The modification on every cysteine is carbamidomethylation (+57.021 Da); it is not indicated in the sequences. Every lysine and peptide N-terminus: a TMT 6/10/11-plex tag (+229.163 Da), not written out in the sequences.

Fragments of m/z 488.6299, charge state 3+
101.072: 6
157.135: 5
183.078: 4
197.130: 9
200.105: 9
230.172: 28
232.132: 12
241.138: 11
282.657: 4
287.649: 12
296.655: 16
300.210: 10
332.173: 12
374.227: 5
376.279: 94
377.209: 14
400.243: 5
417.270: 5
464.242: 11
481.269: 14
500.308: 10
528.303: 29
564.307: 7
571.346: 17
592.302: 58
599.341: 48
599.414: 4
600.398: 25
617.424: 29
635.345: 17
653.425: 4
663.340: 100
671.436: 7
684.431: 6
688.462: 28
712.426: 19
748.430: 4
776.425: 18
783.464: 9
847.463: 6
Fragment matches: y1 +K 376.279; y3 +QL 617.424; y4 +A 688.462; b1 +M[Oxidation] 377.209; b2 +S 464.242; b3 +Q 592.302; b4 +A 663.340; b5 +L 776.425; b6 +A 847.463; y3-18 599.414; y3-17 600.398; y4-17 671.436; b2-64 400.243; b3-64 528.303; b4-64 599.341; b5-64 712.426; b6-64 783.464; a3 564.307; a4 635.345; a5 748.430; internal QA 200.105; immonium Q 101.072; intact tag 230.172
Peptide: M[Oxidation]SQALAQLK
How sure: 99%
Mods: oxidation on M1; Calculated mass: 1462.8583 Da; Error: +6.5 ppm; Bond coverage: 7 of 8; From protein: FAD linked oxidase domain protein (Dhaf_4383, B8FVI6); Organism: Desulfitobacterium hafniense

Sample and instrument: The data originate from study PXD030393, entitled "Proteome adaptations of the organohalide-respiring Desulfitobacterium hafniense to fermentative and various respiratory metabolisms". The sample was obtained from Desulfitobacterium hafniense DCB-2. Protease for the digest: trypsin. The spectra come from Orbitrap Fusion Lumos, and fragmentation was by HCD.